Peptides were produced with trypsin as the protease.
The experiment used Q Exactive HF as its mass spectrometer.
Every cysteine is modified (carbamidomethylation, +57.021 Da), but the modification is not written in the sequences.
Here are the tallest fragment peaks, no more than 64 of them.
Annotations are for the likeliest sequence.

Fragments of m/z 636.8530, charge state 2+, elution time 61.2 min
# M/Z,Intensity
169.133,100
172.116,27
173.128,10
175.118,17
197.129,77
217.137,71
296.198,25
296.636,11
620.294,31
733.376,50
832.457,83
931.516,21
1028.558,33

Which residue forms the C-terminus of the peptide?
R = arginine.

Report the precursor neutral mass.
1271.691 Da. Working: subtract the proton mass 1.00728 from the m/z, then multiply by 2.

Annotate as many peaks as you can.
y(1) 175.12, y(5) 620.29, y(6) 733.38, y(7) 832.46, y(8) 931.52, y(9) 1028.56, a(2) 217.14

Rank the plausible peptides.
MIPVVIEQTSR, probability 0.99

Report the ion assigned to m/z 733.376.
The peak at m/z 733.376 is y(6): the last 6 residues (IEQTSR), charge 1+.

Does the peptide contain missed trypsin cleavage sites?
None were missed.

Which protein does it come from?
ATP-dependent Clp protease proteolytic subunit (clpP, Q04LF4, Streptococcus pneumoniae), residues 1 to 11.